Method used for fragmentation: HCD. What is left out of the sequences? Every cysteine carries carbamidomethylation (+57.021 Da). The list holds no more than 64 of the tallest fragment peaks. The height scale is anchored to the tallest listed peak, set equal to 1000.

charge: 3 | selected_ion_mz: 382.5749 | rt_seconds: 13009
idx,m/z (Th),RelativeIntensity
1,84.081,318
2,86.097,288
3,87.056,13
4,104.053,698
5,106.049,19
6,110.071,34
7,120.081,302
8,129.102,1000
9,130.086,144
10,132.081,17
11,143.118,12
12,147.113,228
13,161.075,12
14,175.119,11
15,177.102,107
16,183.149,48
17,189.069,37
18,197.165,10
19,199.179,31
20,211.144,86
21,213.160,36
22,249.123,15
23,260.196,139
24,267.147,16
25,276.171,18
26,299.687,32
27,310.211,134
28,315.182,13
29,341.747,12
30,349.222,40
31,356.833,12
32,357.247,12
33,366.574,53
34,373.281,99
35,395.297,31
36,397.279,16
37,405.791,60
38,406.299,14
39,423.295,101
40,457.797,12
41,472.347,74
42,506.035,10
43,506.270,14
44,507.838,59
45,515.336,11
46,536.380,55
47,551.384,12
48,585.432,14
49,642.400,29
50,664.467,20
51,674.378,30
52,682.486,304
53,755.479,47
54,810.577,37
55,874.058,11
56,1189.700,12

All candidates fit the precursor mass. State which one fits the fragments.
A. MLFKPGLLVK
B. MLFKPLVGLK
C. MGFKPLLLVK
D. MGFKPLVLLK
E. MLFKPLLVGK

Answer: D

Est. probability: 99%
Fragment matches: 84.081: imm(K-NH3); 86.097: imm(L/I); 104.053: imm(M); 120.081: imm(F); 129.102: y1-H2O; 130.086: y1-NH3; 147.113: y1; 161.075: a2; 183.149: internal-PL-CO; 189.069: b2; 211.144: internal-PL; 213.160: internal-LV; 260.196: y2; 276.171: internal-FK; 310.211: internal-PLV; 341.747: y6++; 373.281: y3; 397.279: y7-NH3++; 405.791: y7++; 423.295: internal-PLVL; 472.347: y4; 507.838: y9++; 536.380: internal-PLVLL; 585.432: y5; 674.378: b6; 682.486: y6; 810.577: y7